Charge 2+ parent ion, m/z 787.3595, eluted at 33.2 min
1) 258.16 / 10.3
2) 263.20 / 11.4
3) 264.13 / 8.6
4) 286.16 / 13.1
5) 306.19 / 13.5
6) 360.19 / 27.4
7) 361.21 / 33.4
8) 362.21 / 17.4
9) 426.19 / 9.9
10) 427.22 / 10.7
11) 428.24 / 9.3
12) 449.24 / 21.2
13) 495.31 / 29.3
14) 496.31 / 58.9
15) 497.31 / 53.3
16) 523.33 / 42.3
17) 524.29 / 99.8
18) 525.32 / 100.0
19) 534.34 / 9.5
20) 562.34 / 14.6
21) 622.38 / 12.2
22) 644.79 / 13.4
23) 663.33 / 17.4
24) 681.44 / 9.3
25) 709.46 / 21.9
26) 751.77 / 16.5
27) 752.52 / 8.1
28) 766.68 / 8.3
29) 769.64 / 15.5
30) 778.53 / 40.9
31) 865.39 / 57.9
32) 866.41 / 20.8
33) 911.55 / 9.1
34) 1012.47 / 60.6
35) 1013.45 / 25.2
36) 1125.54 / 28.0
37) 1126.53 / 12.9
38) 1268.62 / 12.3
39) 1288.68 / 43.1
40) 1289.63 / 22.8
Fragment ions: {"y2+": 306.19, "y6+": 663.33, "y8+": 865.39, "y9+": 1012.47, "y10+": 1125.54, "y11+": 1288.68, "y11++": 644.79, "b2+": 286.16, "b3+": 449.24, "b4+": 562.34, "b5+": 709.46, "b7+": 911.55, "b11+": 1268.62, "a2+": 258.16, "a4+": 534.34, "a5+": 681.44, "precursor-H2O++": 778.53, "y8+ isotope": 866.41, "y9+ isotope": 1013.45, "y10+ isotope": 1126.53, "y11+ isotope": 1289.63}
Candidate: WVYLFSDGNADMR 0.99
Modifications: none
Molecular formula: C71H100N18O21S
Monoisotopic mass: 1572.7031 Da
Backbone bonds with an ion: 6 of 12
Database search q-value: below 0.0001
Neutral mass: 1572.704 Da

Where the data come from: Sampled organism(s): Eubacterium limosum. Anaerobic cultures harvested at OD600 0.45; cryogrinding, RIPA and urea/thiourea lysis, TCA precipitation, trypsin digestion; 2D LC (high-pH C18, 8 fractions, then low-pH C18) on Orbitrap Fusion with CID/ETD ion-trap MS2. Conditions of this sample: strain: ATCC 8486; material: cells; medium: defined medium with 50 mM proline betaine; treatment: growth substrate proline betaine. The digest was prepared with trypsin. Instrument used: Orbitrap Fusion. The fragment scans are low resolution (about ±0.5 m/z).